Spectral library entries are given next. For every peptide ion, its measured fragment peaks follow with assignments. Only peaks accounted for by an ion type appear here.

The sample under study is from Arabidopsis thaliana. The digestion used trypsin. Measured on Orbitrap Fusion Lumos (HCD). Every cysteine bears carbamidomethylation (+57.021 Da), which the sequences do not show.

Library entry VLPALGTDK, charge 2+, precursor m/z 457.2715
129.102 35 y1-18
130.086 16 y1-17
141.102 22 int(PA-28)
147.112 25 y1
169.097 27 int(PA)
185.165 98 a2
213.159 18 b2
262.141 11 y2
351.196 83 y7(2+)
420.210 33 y4
533.294 54 y5
555.279 15 int(PALGTD)
604.334 50 y6
701.384 100 y7
Est. probability: 0.99